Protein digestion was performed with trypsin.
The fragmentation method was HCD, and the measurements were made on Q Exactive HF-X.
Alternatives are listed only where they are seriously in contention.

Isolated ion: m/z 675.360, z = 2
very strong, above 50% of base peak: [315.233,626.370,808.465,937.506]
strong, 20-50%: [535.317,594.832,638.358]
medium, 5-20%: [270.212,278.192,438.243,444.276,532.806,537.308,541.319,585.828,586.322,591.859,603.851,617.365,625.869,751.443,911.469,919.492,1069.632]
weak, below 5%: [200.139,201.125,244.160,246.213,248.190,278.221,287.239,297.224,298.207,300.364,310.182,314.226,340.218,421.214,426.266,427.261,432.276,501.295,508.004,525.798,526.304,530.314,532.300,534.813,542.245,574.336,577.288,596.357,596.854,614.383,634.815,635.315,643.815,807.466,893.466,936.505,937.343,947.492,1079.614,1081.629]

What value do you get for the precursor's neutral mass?
That works out to 1348.705 Da: (m/z − 1.00728) × 2.

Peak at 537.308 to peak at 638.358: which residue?
A residue mass of 101.048, that of threonine (T), matches the observed gap of 101.050.

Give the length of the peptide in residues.
11 residues.

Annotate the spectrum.
y2 at 310.182, y3 at 438.243, y4 at 537.308, y5 at 638.358, y6 at 751.443, y7 at 808.465, y8 at 937.506, y9 at 1069.632, y9++ at 535.317, y10++ at 591.859, y3-NH3 at 421.214, y8-H2O at 919.492, b3-H3PO4 at 315.233, b4-H3PO4 at 444.276, b5-H3PO4 at 501.295, b6-H3PO4 at 614.383, prec-H3PO4++ at 626.370, int. TV at 201.125, int. LK[Label:2H(4)] at 246.213, int. LK[Label:2H(4)]EG at 432.276

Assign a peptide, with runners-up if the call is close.
S[Phospho]LK[Label:2H(4)]EGLTVQER[Label:13C(6)] (0.99)

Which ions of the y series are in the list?
y2, y3, y4, y5, y6, y7, y8, y9 and y10.